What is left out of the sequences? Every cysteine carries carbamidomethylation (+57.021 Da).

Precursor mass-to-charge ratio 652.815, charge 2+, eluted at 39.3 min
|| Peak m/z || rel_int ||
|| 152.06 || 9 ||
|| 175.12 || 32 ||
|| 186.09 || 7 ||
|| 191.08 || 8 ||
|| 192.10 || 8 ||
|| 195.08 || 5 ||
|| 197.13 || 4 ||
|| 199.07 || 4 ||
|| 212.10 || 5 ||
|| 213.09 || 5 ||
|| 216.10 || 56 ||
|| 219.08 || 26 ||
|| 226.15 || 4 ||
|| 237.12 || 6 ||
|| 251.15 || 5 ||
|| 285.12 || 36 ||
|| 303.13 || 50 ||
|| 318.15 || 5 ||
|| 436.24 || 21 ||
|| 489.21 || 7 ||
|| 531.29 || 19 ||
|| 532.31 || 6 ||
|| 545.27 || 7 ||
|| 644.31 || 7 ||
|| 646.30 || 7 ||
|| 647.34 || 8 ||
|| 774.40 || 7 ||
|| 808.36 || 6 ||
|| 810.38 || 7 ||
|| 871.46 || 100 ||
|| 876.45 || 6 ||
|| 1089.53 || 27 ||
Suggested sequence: SQSMPKDNIER (secure)
Molecular formula: C52H89N17O20S; Theoretical neutral mass: 1303.6190 Da; Matched intensity: 81%; Cleavages seen: 7 of 10; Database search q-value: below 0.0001; Observed mass: 1303.615 Da; Order taken from the database: S1-Q2, N8-E10
Fragment assignments: 175.12 is y1, 191.08 is internal SM-CO, 199.07 is b2-NH3, 216.10 is b2, 219.08 is internal SM, 226.15 is internal PK, 285.12 is b3-H2O, 303.13 is b3, 436.24 is y7^2+, 531.29 is y4, 545.27 is y9^2+, 644.31 is precursor-NH3^2+, 646.30 is y5, 774.40 is y6, 871.46 is y7, 1089.53 is y9

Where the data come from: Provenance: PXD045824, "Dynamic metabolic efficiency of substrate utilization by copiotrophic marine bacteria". The study covers Alteromonas macleodii and Ruegeria pomeroyi DSS-3. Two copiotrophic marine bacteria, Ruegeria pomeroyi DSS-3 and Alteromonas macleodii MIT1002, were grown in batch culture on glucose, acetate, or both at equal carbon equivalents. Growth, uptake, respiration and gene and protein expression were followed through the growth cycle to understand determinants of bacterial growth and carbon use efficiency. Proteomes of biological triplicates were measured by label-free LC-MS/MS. Experimental condition: strain: DSS-3; material: cells; medium: acetate. Protein cleavage by trypsin. Measurements were performed with Orbitrap Fusion as the instrument.